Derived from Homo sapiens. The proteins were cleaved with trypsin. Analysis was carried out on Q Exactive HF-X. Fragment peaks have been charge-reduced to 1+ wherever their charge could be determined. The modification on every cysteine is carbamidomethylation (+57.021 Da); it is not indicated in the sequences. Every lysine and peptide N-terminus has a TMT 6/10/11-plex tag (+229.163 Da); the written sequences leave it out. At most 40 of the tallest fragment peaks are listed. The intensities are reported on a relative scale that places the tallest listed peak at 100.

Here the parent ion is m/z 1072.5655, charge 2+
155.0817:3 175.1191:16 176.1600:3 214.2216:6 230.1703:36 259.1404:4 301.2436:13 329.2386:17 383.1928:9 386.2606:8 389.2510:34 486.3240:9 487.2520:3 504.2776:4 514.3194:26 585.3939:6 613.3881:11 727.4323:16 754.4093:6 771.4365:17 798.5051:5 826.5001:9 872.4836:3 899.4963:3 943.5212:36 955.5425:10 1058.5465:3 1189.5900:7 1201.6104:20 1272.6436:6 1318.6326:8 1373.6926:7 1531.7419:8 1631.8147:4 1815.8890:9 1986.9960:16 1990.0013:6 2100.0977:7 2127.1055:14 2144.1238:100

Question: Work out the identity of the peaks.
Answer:
155.08,int PG
175.12,y1+
230.17,tag ion
259.14,y2-NH3+
301.24,a1+
329.24,b1+
383.19,int PGID
386.26,b2+
389.25,y3+
486.32,a3+
487.25,y4-NH3+
504.28,y4+
514.32,b3+
585.39,a4+
613.39,b4+
727.43,b5+
754.41,y7-NH3+
771.44,y7+
798.51,a6+
826.50,b6+
872.48,y8+
943.52,y9+
955.54,b7+
1058.55,y10+
1189.59,y11+
1201.61,b9+
1272.64,b10+
1318.63,y12+
1373.69,b11+
1531.74,y14+
1815.89,y17+
2144.12,p+

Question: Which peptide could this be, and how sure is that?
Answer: VGQVNVEMDATPGIDLTR [confident, 99%]